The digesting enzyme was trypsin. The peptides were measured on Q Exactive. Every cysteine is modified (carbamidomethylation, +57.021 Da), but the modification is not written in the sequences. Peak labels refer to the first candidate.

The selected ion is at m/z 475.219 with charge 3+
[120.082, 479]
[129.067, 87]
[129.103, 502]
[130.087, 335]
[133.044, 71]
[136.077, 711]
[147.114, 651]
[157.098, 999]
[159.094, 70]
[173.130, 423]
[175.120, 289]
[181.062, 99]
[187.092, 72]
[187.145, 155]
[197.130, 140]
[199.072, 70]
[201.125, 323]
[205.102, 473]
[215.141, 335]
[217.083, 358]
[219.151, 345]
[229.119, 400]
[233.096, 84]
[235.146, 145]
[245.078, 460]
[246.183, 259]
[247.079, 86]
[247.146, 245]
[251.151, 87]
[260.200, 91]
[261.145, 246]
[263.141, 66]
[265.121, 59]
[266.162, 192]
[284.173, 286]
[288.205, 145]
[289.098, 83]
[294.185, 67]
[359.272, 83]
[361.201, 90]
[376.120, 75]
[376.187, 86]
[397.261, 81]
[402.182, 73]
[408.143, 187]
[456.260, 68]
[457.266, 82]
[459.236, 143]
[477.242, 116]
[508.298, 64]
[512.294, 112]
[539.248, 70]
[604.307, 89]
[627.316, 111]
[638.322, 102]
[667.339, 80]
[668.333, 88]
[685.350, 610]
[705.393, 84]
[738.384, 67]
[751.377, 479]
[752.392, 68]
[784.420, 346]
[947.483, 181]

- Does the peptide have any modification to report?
  Nope.

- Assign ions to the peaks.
  129.103  y1-H2O
130.087  y1-NH3
133.044  imm. C(cam)
136.077  imm. Y
147.114  y1
205.102  a2
233.096  b2
266.162  y2-H2O
284.173  y2
376.120  int. MDE
397.261  y3
402.182  int. CQL
408.143  int. DEY
685.350  y5
784.420  y6
947.483  y7

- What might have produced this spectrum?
  TMDEYVCQLHK
Reliability: 0.99